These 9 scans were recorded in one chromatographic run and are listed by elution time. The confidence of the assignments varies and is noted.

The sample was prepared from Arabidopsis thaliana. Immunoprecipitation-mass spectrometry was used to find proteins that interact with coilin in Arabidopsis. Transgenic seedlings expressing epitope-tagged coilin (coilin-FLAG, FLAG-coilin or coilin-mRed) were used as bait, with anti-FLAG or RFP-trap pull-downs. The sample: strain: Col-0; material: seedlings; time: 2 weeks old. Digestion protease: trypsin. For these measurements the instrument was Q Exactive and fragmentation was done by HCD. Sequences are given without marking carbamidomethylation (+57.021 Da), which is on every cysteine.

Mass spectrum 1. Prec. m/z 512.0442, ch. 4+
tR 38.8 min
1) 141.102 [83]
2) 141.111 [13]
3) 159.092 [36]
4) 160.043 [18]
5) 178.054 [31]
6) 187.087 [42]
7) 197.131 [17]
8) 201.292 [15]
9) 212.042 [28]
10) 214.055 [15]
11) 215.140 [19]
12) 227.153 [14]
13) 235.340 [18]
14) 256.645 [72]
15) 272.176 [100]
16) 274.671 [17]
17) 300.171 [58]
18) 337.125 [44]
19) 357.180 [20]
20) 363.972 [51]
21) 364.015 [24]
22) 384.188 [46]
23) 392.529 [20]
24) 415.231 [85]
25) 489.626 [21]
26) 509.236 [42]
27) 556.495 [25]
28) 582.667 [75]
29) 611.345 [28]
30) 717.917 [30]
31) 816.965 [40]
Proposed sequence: LWIEEHIKVTGKVPPGNK, 90%
Calculated mass: 2044.1469 Da
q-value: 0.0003
Peak annotations:
1) 141.102 [83] [?]
2) 141.111 [13] [?]
3) 159.092 [36] [imm(W)]
4) 160.043 [18] [?]
5) 178.054 [31] [?]
6) 187.087 [42] [?]
7) 197.131 [17] [?]
8) 201.292 [15] [?]
9) 212.042 [28] [?]
10) 214.055 [15] [?]
11) 215.140 [19] [?]
12) 227.153 [14] [?]
13) 235.340 [18] [?]
14) 256.645 [72] [y5++]
15) 272.176 [100] [a2]
16) 274.671 [17] [?]
17) 300.171 [58] [b2]
18) 337.125 [44] [?]
19) 357.180 [20] [?]
20) 363.972 [51] [?]
21) 364.015 [24] [?]
22) 384.188 [46] [?]
23) 392.529 [20] [?]
24) 415.231 [85] [y4]
25) 489.626 [21] [?]
26) 509.236 [42] [int(IEEH)]
27) 556.495 [25] [?]
28) 582.667 [75] [y16+++]
29) 611.345 [28] [y6]
30) 717.917 [30] [b12++]
31) 816.965 [40] [y15++]

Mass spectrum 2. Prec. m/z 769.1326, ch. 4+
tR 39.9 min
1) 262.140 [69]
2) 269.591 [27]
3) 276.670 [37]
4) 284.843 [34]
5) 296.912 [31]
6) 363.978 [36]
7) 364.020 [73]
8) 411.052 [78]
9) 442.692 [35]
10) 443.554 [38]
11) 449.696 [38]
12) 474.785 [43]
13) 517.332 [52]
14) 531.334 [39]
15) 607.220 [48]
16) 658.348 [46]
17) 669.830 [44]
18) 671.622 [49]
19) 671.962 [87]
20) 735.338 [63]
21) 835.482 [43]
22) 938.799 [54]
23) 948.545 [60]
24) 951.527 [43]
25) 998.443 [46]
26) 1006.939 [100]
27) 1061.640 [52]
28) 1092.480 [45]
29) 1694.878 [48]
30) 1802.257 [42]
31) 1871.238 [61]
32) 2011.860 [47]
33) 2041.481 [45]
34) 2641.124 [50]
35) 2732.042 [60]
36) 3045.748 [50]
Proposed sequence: LIKAHGTAVGLPSEDDMGNSEVGHNALGAGR, 60%
Peak annotations:
1) 262.140 [69] [?]
2) 269.591 [27] [?]
3) 276.670 [37] [?]
4) 284.843 [34] [?]
5) 296.912 [31] [?]
6) 363.978 [36] [?]
7) 364.020 [73] [?]
8) 411.052 [78] [?]
9) 442.692 [35] [?]
10) 443.554 [38] [?]
11) 449.696 [38] [?]
12) 474.785 [43] [b10++]
13) 517.332 [52] [?]
14) 531.334 [39] [b11++]
15) 607.220 [48] [?]
16) 658.348 [46] [?]
17) 669.830 [44] [y14++]
18) 671.622 [49] [y20+++]
19) 671.962 [87] [y20+++ M+1]
20) 735.338 [63] [y15++]
21) 835.482 [43] [?]
22) 938.799 [54] [?]
23) 948.545 [60] [b10]
24) 951.527 [43] [y10]
25) 998.443 [46] [y20-NH3++]
26) 1006.939 [100] [y20++]
27) 1061.640 [52] [b11]
28) 1092.480 [45] [?]
29) 1694.878 [48] [?]
30) 1802.257 [42] [?]
31) 1871.238 [61] [?]
32) 2011.860 [47] [?]
33) 2041.481 [45] [?]
34) 2641.124 [50] [?]
35) 2732.042 [60] [?]
36) 3045.748 [50] [?]

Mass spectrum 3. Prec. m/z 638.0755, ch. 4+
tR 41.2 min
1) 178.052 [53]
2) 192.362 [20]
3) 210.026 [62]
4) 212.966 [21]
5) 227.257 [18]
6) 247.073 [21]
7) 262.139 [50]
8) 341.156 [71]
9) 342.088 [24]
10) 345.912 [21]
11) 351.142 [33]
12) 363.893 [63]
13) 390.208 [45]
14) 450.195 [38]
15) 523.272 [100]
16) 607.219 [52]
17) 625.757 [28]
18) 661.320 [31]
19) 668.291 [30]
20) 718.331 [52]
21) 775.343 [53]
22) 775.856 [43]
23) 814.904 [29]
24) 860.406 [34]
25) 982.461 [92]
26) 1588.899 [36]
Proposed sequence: IKTDKPFGINGSMDLRDGVDASGR, 90%
Calculated mass: 2548.2704 Da
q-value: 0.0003
Peak annotations:
1) 178.052 [53] [?]
2) 192.362 [20] [?]
3) 210.026 [62] [?]
4) 212.966 [21] [?]
5) 227.257 [18] [?]
6) 247.073 [21] [?]
7) 262.139 [50] [?]
8) 341.156 [71] [?]
9) 342.088 [24] [?]
10) 345.912 [21] [?]
11) 351.142 [33] [?]
12) 363.893 [63] [?]
13) 390.208 [45] [y4]
14) 450.195 [38] [?]
15) 523.272 [100] [y10++]
16) 607.219 [52] [?]
17) 625.757 [28] [?]
18) 661.320 [31] [y7]
19) 668.291 [30] [?]
20) 718.331 [52] [y14++]
21) 775.343 [53] [y15++]
22) 775.856 [43] [?]
23) 814.904 [29] [?]
24) 860.406 [34] [y17++]
25) 982.461 [92] [y19++]
26) 1588.899 [36] [?]

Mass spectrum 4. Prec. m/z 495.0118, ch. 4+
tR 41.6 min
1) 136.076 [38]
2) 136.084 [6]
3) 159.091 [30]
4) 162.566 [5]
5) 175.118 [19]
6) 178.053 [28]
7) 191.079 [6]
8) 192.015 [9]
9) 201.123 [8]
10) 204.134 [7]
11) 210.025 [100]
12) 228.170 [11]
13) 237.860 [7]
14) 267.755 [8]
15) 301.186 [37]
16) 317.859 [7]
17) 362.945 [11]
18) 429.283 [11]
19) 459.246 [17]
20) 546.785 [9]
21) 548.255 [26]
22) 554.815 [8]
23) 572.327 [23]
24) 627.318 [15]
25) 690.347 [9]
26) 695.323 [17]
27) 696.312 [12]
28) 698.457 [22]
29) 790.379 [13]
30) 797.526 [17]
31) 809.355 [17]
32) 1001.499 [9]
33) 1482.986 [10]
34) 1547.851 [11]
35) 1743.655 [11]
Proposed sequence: MGSGKGSPEYWVAVVKPGK, 90%
Calculated mass: 1976.0190 Da
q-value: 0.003
Peak annotations:
1) 136.076 [38] [imm(Y)]
2) 136.084 [6] [?]
3) 159.091 [30] [imm(W)]
4) 162.566 [5] [?]
5) 175.118 [19] [?]
6) 178.053 [28] [?]
7) 191.079 [6] [?]
8) 192.015 [9] [?]
9) 201.123 [8] [?]
10) 204.134 [7] [y2]
11) 210.025 [100] [?]
12) 228.170 [11] [?]
13) 237.860 [7] [?]
14) 267.755 [8] [?]
15) 301.186 [37] [y3]
16) 317.859 [7] [?]
17) 362.945 [11] [?]
18) 429.283 [11] [y4]
19) 459.246 [17] [?]
20) 546.785 [9] [?]
21) 548.255 [26] [?]
22) 554.815 [8] [?]
23) 572.327 [23] [?]
24) 627.318 [15] [?]
25) 690.347 [9] [?]
26) 695.323 [17] [?]
27) 696.312 [12] [?]
28) 698.457 [22] [y7]
29) 790.379 [13] [?]
30) 797.526 [17] [y8]
31) 809.355 [17] [?]
32) 1001.499 [9] [?]
33) 1482.986 [10] [?]
34) 1547.851 [11] [?]
35) 1743.655 [11] [?]

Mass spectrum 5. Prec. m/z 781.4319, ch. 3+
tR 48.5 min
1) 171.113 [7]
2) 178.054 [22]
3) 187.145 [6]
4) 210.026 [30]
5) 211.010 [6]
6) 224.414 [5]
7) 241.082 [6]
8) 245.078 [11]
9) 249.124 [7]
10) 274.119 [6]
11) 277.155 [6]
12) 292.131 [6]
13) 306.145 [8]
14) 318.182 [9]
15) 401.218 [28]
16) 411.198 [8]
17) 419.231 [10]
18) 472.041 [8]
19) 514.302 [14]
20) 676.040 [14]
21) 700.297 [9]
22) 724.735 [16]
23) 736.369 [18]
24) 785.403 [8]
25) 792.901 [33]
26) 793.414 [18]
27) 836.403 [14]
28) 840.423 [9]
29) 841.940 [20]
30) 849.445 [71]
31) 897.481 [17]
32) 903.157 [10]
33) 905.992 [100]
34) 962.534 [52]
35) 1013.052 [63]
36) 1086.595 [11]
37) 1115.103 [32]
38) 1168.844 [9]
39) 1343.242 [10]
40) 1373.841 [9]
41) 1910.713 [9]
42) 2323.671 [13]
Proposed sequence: LGFTIILLTGRDEGHRSVTEK, 90%
Calculated mass: 2341.2754 Da
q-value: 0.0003
Peak annotations:
1) 171.113 [7] [b2]
2) 178.054 [22] [?]
3) 187.145 [6] [?]
4) 210.026 [30] [?]
5) 211.010 [6] [?]
6) 224.414 [5] [?]
7) 241.082 [6] [?]
8) 245.078 [11] [int(DE)]
9) 249.124 [7] [int(FT)]
10) 274.119 [6] [?]
11) 277.155 [6] [?]
12) 292.131 [6] [?]
13) 306.145 [8] [int(GFT)]
14) 318.182 [9] [b3]
15) 401.218 [28] [b4-H2O]
16) 411.198 [8] [?]
17) 419.231 [10] [b4]
18) 472.041 [8] [?]
19) 514.302 [14] [b5-H2O]
20) 676.040 [14] [?]
21) 700.297 [9] [?]
22) 724.735 [16] [y19+++]
23) 736.369 [18] [y13++]
24) 785.403 [8] [?]
25) 792.901 [33] [y14++]
26) 793.414 [18] [?]
27) 836.403 [14] [?]
28) 840.423 [9] [?]
29) 841.940 [20] [?]
30) 849.445 [71] [y15++]
31) 897.481 [17] [y16-NH3++]
32) 903.157 [10] [?]
33) 905.992 [100] [y16++]
34) 962.534 [52] [y17++]
35) 1013.052 [63] [y18++]
36) 1086.595 [11] [y19++]
37) 1115.103 [32] [y20++]
38) 1168.844 [9] [?]
39) 1343.242 [10] [?]
40) 1373.841 [9] [?]
41) 1910.713 [9] [?]
42) 2323.671 [13] [?]

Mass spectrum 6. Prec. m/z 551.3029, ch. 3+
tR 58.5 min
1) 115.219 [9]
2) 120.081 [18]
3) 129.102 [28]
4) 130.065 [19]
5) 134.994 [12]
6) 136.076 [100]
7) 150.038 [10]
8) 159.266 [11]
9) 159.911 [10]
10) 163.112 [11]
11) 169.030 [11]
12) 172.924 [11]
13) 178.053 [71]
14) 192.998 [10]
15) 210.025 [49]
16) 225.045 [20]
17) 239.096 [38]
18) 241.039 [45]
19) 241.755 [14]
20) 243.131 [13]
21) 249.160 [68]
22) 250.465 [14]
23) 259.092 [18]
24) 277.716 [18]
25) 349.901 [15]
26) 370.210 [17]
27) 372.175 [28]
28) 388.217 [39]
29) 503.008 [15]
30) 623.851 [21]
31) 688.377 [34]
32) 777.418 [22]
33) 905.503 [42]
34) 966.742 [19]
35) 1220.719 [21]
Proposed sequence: YLEELVKIEFPGSK, 90%
Calculated mass: 1650.8869 Da
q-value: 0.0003
Peak annotations:
1) 115.219 [9] [?]
2) 120.081 [18] [imm(F)]
3) 129.102 [28] [y1-H2O]
4) 130.065 [19] [?]
5) 134.994 [12] [?]
6) 136.076 [100] [imm(Y)]
7) 150.038 [10] [?]
8) 159.266 [11] [?]
9) 159.911 [10] [?]
10) 163.112 [11] [?]
11) 169.030 [11] [?]
12) 172.924 [11] [?]
13) 178.053 [71] [?]
14) 192.998 [10] [?]
15) 210.025 [49] [?]
16) 225.045 [20] [?]
17) 239.096 [38] [?]
18) 241.039 [45] [?]
19) 241.755 [14] [?]
20) 243.131 [13] [int(LE)]
21) 249.160 [68] [a2]
22) 250.465 [14] [?]
23) 259.092 [18] [int(EE)]
24) 277.716 [18] [?]
25) 349.901 [15] [?]
26) 370.210 [17] [y4-H2O]
27) 372.175 [28] [int(LEE)]
28) 388.217 [39] [y4]
29) 503.008 [15] [?]
30) 623.851 [21] [y11++]
31) 688.377 [34] [y12++]
32) 777.418 [22] [y7]
33) 905.503 [42] [y8]
34) 966.742 [19] [?]
35) 1220.719 [21] [?]

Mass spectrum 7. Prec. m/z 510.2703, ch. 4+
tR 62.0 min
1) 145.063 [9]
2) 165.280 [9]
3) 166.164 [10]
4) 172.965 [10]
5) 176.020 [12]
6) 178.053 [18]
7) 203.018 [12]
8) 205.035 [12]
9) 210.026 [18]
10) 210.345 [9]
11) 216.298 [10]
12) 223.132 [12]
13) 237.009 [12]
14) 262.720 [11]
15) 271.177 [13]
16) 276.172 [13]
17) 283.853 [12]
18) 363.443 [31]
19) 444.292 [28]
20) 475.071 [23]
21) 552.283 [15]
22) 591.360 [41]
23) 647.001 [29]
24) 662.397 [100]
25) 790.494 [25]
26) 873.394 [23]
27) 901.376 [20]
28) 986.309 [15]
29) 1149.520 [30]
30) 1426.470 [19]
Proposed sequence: VTERELEDEFKAFGVLR, 90%
Calculated mass: 2037.0531 Da
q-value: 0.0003
Peak annotations:
1) 145.063 [9] [?]
2) 165.280 [9] [?]
3) 166.164 [10] [?]
4) 172.965 [10] [?]
5) 176.020 [12] [?]
6) 178.053 [18] [?]
7) 203.018 [12] [?]
8) 205.035 [12] [?]
9) 210.026 [18] [?]
10) 210.345 [9] [?]
11) 216.298 [10] [?]
12) 223.132 [12] [?]
13) 237.009 [12] [?]
14) 262.720 [11] [?]
15) 271.177 [13] [y2-NH3]
16) 276.172 [13] [?]
17) 283.853 [12] [?]
18) 363.443 [31] [?]
19) 444.292 [28] [y4]
20) 475.071 [23] [?]
21) 552.283 [15] [?]
22) 591.360 [41] [y5]
23) 647.001 [29] [y16+++]
24) 662.397 [100] [y6]
25) 790.494 [25] [y7]
26) 873.394 [23] [?]
27) 901.376 [20] [?]
28) 986.309 [15] [?]
29) 1149.520 [30] [?]
30) 1426.470 [19] [?]

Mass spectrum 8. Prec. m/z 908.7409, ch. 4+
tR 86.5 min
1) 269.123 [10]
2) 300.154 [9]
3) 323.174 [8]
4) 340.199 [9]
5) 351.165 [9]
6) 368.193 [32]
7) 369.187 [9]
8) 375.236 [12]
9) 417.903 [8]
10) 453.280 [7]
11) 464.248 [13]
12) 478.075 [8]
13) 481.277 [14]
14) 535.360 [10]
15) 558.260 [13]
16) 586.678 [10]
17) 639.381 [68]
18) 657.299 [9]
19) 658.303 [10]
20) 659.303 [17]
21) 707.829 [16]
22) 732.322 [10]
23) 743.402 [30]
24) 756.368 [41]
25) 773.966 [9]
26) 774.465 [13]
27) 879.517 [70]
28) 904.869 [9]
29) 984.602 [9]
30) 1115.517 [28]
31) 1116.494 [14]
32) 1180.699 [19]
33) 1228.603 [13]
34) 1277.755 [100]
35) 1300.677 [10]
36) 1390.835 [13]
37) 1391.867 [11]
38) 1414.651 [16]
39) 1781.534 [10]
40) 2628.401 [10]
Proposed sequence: FSDGHIVPDFIADFISIPNGVLPPVLKPGVDISR, 90%
Calculated mass: 3630.9450 Da
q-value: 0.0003
Peak annotations:
1) 269.123 [10] [int(PNG)]
2) 300.154 [9] [int(IAD)]
3) 323.174 [8] [?]
4) 340.199 [9] [?]
5) 351.165 [9] [?]
6) 368.193 [32] [int(PNGV)]
7) 369.187 [9] [?]
8) 375.236 [12] [y3]
9) 417.903 [8] [?]
10) 453.280 [7] [?]
11) 464.248 [13] [?]
12) 478.075 [8] [?]
13) 481.277 [14] [int(PNGVL)]
14) 535.360 [10] [int(PPVLK)]
15) 558.260 [13] [b10++]
16) 586.678 [10] [y17+++]
17) 639.381 [68] [y12++]
18) 657.299 [9] [b6]
19) 658.303 [10] [?]
20) 659.303 [17] [int(PDFIAD)]
21) 707.829 [16] [b13++]
22) 732.322 [10] [?]
23) 743.402 [30] [y7]
24) 756.368 [41] [b7]
25) 773.966 [9] [y15++]
26) 774.465 [13] [y15++ M+1]
27) 879.517 [70] [y17++]
28) 904.869 [9] [?]
29) 984.602 [9] [?]
30) 1115.517 [28] [b10]
31) 1116.494 [14] [?]
32) 1180.699 [19] [y11]
33) 1228.603 [13] [b11]
34) 1277.755 [100] [y12]
35) 1300.677 [10] [?]
36) 1390.835 [13] [y13]
37) 1391.867 [11] [?]
38) 1414.651 [16] [b13]
39) 1781.534 [10] [?]
40) 2628.401 [10] [?]

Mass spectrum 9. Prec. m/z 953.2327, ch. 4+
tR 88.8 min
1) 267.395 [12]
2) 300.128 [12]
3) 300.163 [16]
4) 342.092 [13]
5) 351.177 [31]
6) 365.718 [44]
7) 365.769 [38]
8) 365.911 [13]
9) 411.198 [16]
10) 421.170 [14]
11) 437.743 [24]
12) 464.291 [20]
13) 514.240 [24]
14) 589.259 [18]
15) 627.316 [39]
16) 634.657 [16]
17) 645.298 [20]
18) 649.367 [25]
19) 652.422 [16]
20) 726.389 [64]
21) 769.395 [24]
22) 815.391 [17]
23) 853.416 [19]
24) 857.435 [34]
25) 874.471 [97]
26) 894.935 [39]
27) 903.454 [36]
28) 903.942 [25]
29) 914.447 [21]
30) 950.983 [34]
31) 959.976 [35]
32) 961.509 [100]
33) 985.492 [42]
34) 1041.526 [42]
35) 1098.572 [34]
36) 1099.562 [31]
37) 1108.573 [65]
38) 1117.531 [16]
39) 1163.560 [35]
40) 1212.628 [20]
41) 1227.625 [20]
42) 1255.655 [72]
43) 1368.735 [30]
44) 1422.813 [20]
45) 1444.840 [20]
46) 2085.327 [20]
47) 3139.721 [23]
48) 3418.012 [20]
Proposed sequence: NHVYLVMGAIEKEGYTLYCTVLFFSPQGQFLGK, 99%
Calculated mass: 3808.8997 Da
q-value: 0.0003
Peak annotations:
1) 267.395 [12] [?]
2) 300.128 [12] [?]
3) 300.163 [16] [?]
4) 342.092 [13] [?]
5) 351.177 [31] [b3]
6) 365.718 [44] [?]
7) 365.769 [38] [?]
8) 365.911 [13] [?]
9) 411.198 [16] [int(PQGQ)]
10) 421.170 [14] [?]
11) 437.743 [24] [y8++]
12) 464.291 [20] [y4]
13) 514.240 [24] [b4]
14) 589.259 [18] [?]
15) 627.316 [39] [b5]
16) 634.657 [16] [?]
17) 645.298 [20] [?]
18) 649.367 [25] [y6]
19) 652.422 [16] [?]
20) 726.389 [64] [b6]
21) 769.395 [24] [?]
22) 815.391 [17] [?]
23) 853.416 [19] [?]
24) 857.435 [34] [b7]
25) 874.471 [97] [y8]
26) 894.935 [39] [b16-NH3++]
27) 903.454 [36] [b16++]
28) 903.942 [25] [?]
29) 914.447 [21] [b8]
30) 950.983 [34] [b17-H2O++]
31) 959.976 [35] [b17++]
32) 961.509 [100] [y9]
33) 985.492 [42] [b9]
34) 1041.526 [42] [b18++]
35) 1098.572 [34] [b10]
36) 1099.562 [31] [y29+++]
37) 1108.573 [65] [y10]
38) 1117.531 [16] [?]
39) 1163.560 [35] [y20++]
40) 1212.628 [20] [?]
41) 1227.625 [20] [b11]
42) 1255.655 [72] [y11]
43) 1368.735 [30] [y12]
44) 1422.813 [20] [?]
45) 1444.840 [20] [?]
46) 2085.327 [20] [?]
47) 3139.721 [23] [?]
48) 3418.012 [20] [?]